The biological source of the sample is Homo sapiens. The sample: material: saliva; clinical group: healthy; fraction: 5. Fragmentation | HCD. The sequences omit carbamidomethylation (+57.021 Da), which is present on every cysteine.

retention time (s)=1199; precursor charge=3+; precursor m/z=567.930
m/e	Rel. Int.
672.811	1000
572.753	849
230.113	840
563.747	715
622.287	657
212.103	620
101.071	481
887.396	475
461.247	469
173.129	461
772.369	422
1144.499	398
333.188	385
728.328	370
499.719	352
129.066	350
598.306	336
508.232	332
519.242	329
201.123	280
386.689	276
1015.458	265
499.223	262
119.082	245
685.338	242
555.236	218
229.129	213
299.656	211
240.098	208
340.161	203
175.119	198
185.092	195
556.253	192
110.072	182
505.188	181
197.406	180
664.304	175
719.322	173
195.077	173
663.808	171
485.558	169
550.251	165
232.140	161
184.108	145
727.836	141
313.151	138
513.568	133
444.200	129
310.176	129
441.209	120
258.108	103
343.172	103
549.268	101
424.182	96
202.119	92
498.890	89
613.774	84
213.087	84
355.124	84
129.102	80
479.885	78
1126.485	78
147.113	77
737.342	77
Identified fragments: y1 at 175.119; y2 at 232.140; y3 at 333.188; y4 at 461.247; y5 at 598.306; y5++ at 299.656; y6 at 685.338; y6++ at 343.172; y7 at 772.369; y7++ at 386.689; y8 at 887.396; y8++ at 444.200; y9 at 1015.458; y9++ at 508.232; y10 at 1144.499; y10++ at 572.753; y11++ at 622.287; y12++ at 672.811; b2 at 129.066; b3 at 230.113; y9-H2O++ at 499.223; y9-NH3++ at 499.719; y10-H2O at 1126.485; y10-H2O++ at 563.747; y11-NH3++ at 613.774; y12-H2O++ at 663.808; y12-NH3++ at 664.304; y13-H2O++ at 727.836; y13-NH3++ at 728.328; b3-H2O at 212.103; b4-H2O at 340.161; b5-H2O at 441.209; a2 at 101.071; a3 at 202.119; int. TV-CO at 173.129; int. TV at 201.123; int. EQ-H2O at 240.098; int. EQ at 258.108; immonium H at 110.072
Sequence: GATQTVEQDSSHQTGR - 99%
Modifications: none
Elemental formula: C66H108N24O29
Calculated mass: 1700.7714 Da
Precursor neutral mass: 1700.768 Da
Order not fixed by the main ion series: G1-A2